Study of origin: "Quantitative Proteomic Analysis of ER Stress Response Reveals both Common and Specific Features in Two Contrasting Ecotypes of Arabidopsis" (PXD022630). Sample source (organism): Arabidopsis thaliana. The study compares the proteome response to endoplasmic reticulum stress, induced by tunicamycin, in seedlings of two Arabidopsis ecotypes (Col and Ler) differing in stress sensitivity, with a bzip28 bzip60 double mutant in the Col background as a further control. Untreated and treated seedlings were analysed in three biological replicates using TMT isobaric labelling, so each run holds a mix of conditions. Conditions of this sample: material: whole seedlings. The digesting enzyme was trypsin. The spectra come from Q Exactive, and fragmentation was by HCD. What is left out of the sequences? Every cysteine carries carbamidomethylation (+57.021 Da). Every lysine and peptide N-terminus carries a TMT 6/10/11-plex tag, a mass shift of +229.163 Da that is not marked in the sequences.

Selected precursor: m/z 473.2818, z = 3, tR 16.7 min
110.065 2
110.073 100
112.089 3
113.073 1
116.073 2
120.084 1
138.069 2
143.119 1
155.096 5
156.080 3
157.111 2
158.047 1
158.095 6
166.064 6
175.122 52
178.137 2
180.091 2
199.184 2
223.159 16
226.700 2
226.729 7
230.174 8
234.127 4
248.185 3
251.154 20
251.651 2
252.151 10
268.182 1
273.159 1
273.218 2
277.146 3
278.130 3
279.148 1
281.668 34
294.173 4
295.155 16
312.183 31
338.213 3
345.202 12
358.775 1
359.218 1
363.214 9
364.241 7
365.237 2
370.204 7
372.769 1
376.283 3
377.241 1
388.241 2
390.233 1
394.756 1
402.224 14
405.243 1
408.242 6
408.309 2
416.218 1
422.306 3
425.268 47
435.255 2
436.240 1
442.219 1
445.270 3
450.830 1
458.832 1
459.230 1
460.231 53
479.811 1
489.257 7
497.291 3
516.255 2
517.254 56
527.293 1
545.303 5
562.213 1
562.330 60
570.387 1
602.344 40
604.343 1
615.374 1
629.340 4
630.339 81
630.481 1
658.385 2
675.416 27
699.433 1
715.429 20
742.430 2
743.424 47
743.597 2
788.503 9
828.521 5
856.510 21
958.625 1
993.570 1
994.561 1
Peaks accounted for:
* 110.073 = immonium H
* 630.339 = b4
* 562.330 = y4
* 517.254 = b3
* 460.231 = b2
* 175.122 = y1
* 425.268 = y3
* 743.424 = b5
* 602.344 = a4
* 281.668 = y4^2+
* 312.183 = y2
* 675.416 = y5
* 856.510 = b6
* 715.429 = a5
* 251.154 = LH internal
* 295.155 = y2-NH3
* 223.159 = LH-CO internal
* 345.202 = b1
* 788.503 = y6
* 230.174 = intact tag
* 364.241 = LLH internal
* 489.257 = a3
* 408.242 = y3-NH3
* 158.095 = y1-NH3
* 545.303 = y4-NH3
* 828.521 = a6
* 294.173 = y2-H2O
* 338.213 = y5^2+
* 112.089 = immonium R-NH3
* 497.291 = b7^2+
* 658.385 = y5-NH3
* 157.111 = y1-H2O
* 394.756 = y6^2+
* 993.570 = b7
* 442.219 = b2-H2O
* 994.561 = b7 iso1
* 273.159 = y4-NH3^2+
* 479.811 = y8^2+
Sequence: DN(deam)GLLLHIHR, 0.99
Modified residues: deamidation on N2 | Chemical formula: C60[13C]4H105N18[15N]O17 | Theoretical neutral mass: 1416.8040 Da | Error: +13.8 ppm | Share of listed intensity explained: 85% | Backbone bonds with an ion: 9 of 9 | From protein: Ribulose bisphosphate carboxylase large chain (rbcL, O03042) | Residues: 286-295 | Organism: Arabidopsis thaliana | Order not shown by the fragments: none